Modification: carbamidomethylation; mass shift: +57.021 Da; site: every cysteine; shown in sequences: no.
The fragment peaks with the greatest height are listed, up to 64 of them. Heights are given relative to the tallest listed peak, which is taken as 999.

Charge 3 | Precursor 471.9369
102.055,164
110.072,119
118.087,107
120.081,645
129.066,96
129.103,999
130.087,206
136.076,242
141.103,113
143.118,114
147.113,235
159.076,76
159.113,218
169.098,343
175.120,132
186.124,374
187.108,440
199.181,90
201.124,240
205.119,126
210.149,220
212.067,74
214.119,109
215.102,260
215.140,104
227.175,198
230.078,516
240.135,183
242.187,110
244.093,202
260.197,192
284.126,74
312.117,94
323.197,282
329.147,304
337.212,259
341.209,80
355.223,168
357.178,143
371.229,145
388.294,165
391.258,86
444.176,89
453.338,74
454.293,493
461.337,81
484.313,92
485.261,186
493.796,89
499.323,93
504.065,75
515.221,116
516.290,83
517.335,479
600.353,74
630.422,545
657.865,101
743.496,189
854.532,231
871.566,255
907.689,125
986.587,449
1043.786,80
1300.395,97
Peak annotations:
Imm-E 102.055
y1-H2O 129.103
y1-NH3 130.087
y1 147.113
a2 187.108
b2 215.102
y2-H2O 242.187
y2 260.197
b3-NH3 312.117
b3 329.147
internal-DQL 357.178
internal-IEK 371.229
y3 388.294
internal-DNVD 444.176
internal-LIEK 484.313
y8++ 493.796
y4-H2O 499.323
y4 517.335
y10++ 600.353
y5 630.422
y11++ 657.865
y6 743.496
y7-NH3 854.532
y7 871.566
y8 986.587
Best match: VDNVDQLIEKLK
Probability: 99%
Mods: none | Intensity explained: 47% | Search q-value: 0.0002 | Protein match: Probable electron transfer flavoprotein subunit beta (CAALFM_CR09510CA, A0A1D8PTZ6) | Taxon: Candida albicans | Observed mass: 1412.789 Da

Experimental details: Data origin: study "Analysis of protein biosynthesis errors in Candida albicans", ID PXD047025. The sample is from Candida albicans. The sample: strain: T0; genotype: wild type; material: cells; medium: YPD; time: exponential phase (OD 1.0-1.5). The peptides result from digestion with trypsin. Instrument for these spectra: Q Exactive.